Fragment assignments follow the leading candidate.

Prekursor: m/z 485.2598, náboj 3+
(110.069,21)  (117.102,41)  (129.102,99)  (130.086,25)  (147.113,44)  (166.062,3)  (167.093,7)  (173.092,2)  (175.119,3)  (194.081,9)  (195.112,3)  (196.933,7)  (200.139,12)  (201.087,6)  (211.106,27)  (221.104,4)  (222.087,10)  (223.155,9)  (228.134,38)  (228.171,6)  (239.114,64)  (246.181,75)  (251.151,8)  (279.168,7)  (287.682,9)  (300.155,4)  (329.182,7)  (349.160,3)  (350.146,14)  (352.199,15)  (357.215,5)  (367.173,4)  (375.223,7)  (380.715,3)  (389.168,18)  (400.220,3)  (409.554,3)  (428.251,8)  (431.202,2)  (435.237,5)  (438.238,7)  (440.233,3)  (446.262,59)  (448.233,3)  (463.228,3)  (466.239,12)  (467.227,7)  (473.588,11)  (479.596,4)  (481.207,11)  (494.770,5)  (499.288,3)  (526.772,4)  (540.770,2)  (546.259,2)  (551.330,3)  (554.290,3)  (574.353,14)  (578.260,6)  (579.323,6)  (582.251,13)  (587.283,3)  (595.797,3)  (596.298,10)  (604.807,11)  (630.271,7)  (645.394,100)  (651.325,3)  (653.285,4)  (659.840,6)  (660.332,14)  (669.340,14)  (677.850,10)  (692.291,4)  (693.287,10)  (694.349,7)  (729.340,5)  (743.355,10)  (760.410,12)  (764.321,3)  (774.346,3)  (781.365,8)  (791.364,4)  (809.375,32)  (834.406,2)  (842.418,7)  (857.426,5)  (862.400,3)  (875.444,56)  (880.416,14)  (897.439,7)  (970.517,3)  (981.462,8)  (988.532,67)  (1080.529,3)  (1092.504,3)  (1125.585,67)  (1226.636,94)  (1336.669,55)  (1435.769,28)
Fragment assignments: 110.07 (imm(H)) | 129.10 (y1-H2O+) | 130.09 (y1-NH3+) | 147.11 (y1+) | 173.09 (int(AE-CO)) | 200.14 (a2+) | 201.09 (int(AE)) | 211.11 (b2-NH3+) | 221.10 (int(TH-H2O)) | 223.16 (int(HI-CO)) | 228.13 (b2+) | 228.17 (y2-H2O+) | 239.11 (int(TH)) | 246.18 (y2+) | 251.15 (int(HI)) | 279.17 (y5-NH3++) | 287.68 (y5++) | 300.16 (int(AEV)) | 329.18 (b3+) | 349.16 (int(QTH-H2O)) | 352.20 (int(THI)) | 357.22 (y3-H2O+) | 367.17 (int(QTH)) | 375.22 (y3+) | 380.72 (y7++) | 400.22 (int(AKAE)) | 428.25 (y4-H2O+) | 446.26 (y4+) | 448.23 (b4-H2O+) | 466.24 (b4+) | 467.23 (int(THID)) | 494.77 (y9++) | 551.33 (a5+) | 554.29 (y10-H2O++) | 574.35 (y5+) | 579.32 (b5+) | 595.80 (b11-H2O++) | 604.81 (b11++) | 645.39 (y6+) | 669.34 (y12-NH3++) | 677.85 (y12++) | 694.35 (b6+) | 760.41 (y7+) | 791.36 (b7-H2O+) | 809.38 (b7+) | 857.43 (y8-H2O+) | 862.40 (b8-H2O+) | 875.44 (y8+) | 880.42 (b8+) | 970.52 (y9-H2O+) | 988.53 (y9+) | 1125.59 (y10+) | 1226.64 (y11+) | 1336.67 (y12-H2O+)
Candidate sequences:
1. VQTHIDDAKAEVK (prob. 0.99)
Mods: none
Chemical formula: C62H104N18O22
Precursor error: +0.2 ppm
Bond coverage: 12 of 12
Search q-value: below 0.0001
Protein match: DNA-directed RNA polymerase subunit (SMACR_05005, A0A8S9A4X7)
Protein positions: 693-705
Neutral mass: 1452.758 Da
Order not fixed by the main ion series: none

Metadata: Species: Sordaria macrospora. Conditions of this sample: strain: R19027 (wild type); genotype: wild type; genome: PRJNA391581; material: mycelium; time: 7 days; medium: BMM liquid medium; method: trypsin digestion, pH 8. Cleaved with trypsin.